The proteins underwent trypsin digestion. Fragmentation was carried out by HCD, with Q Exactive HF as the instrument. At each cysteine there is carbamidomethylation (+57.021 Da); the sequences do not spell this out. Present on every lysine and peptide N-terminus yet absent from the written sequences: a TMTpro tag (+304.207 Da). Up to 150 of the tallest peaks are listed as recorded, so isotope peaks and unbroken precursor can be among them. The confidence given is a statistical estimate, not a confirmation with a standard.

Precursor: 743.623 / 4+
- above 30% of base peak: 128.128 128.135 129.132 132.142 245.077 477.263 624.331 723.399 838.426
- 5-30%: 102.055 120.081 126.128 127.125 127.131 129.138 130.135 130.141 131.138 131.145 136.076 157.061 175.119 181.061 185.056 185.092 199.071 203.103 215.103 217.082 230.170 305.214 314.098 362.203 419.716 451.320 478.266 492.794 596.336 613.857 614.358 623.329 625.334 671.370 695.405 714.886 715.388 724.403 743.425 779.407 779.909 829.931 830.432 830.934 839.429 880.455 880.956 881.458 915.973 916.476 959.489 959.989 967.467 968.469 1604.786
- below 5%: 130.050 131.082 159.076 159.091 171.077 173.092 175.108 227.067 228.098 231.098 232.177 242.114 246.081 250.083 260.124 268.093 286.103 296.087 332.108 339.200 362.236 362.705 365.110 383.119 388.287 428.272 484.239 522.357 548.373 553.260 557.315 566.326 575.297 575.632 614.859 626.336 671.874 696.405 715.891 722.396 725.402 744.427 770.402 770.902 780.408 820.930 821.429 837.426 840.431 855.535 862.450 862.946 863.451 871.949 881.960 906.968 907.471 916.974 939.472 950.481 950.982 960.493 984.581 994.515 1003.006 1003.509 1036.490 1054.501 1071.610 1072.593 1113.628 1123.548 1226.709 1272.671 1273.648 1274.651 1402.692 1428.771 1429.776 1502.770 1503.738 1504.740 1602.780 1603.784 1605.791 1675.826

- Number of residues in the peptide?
  It has 21 residues.

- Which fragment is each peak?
  102.055 [immonium E], 120.081 [immonium F], 126.128 [reporter ion], 127.125 [reporter ion], 127.131 [reporter ion], 128.128 [reporter ion], 128.135 [reporter ion], 129.132 [reporter ion], 129.138 [reporter ion], 130.135 [reporter ion], 130.141 [reporter ion], 131.082 [int. SA-CO], 131.138 [reporter ion], 131.145 [reporter ion], 132.142 [reporter ion], 159.076 [int. SA], 173.092 [int. AT], 175.108 [int. TT-CO], 175.119 [y1], 185.092 [int. TT-H2O], 199.071 [int. ES-H2O], 203.103 [int. TT], 215.103 [int. VD], 217.082 [int. ES], 227.067 [int. DE-H2O], 231.098 [int. TE], 242.114 [int. SAT-H2O], 245.077 [int. DE], 246.081 [int. DE isotope], 260.124 [int. SAT], 305.214 [tag ion], 314.098 [int. DES-H2O], 332.108 [int. DES], 362.236 [b1], 428.272 [y4²⁺], 477.263 [b2], 478.266 [b2 isotope], 492.794 [y5²⁺], 557.315 [y6²⁺], 596.336 [a3], 613.857 [y7²⁺], 614.358 [y7²⁺ isotope], 614.859 [y7²⁺ 2nd isotope], 624.331 [b3], 625.334 [b3 isotope], 626.336 [b3 2nd isotope], 671.370 [y8²⁺], 671.874 [y8²⁺ isotope], 695.405 [a4], 696.405 [a4 isotope], 714.886 [y9²⁺], 715.388 [y9²⁺ isotope], 715.891 [y9²⁺ 2nd isotope], 723.399 [b4], 724.403 [b4 isotope], 725.402 [b4 2nd isotope], 770.402 [y10-H2O²⁺], 770.902 [y10-H2O²⁺ isotope], 779.407 [y10²⁺], 779.909 [y10²⁺ isotope], 780.408 [y10²⁺ 2nd isotope], 820.930 [y11-H2O²⁺], 821.429 [y11-H2O²⁺ isotope], 829.931 [y11²⁺], 830.432 [y11²⁺ isotope], 830.934 [y11²⁺ 2nd isotope], 838.426 [b5], 839.429 [b5 isotope], 840.431 [b5 2nd isotope], 855.535 [y4], 871.949 [y12-NH3²⁺], 880.455 [y12²⁺], 880.956 [y12²⁺ isotope], 881.458 [y12²⁺ 2nd isotope], 881.960 [y12²⁺ 3rd isotope], 906.968 [y13-H2O²⁺], 907.471 [y13-H2O²⁺ isotope], 915.973 [y13²⁺], 916.476 [y13²⁺ isotope], 916.974 [y13²⁺ 2nd isotope], 939.472 [a6], 950.481 [y14-H2O²⁺], 950.982 [y14-H2O²⁺ isotope], 959.489 [y14²⁺], 959.989 [y14²⁺ isotope], 960.493 [y14²⁺ 2nd isotope], 967.467 [b6], 968.469 [b6 isotope], 984.581 [y5], 1003.006 [y15²⁺], 1003.509 [y15²⁺ isotope], 1036.490 [b7-H2O], 1054.501 [b7], 1113.628 [y6], 1226.709 [y7], 1428.771 [y9], 1429.776 [y9 isotope]

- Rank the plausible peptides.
  GDFVDESSATTESDIEETFKR
Confidence: confident

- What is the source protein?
  Phosphoenolpyruvate carboxylase 3 (PPC3, Q84VW9), residues 125 to 145 (shared; other genes: 1).

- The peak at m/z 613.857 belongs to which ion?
  The peak at m/z 613.857 is y7²⁺: the last 7 residues (IEETFKR), charge 2+.

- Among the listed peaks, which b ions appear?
  b1, b2, b3, b4, b5, b6 and b7.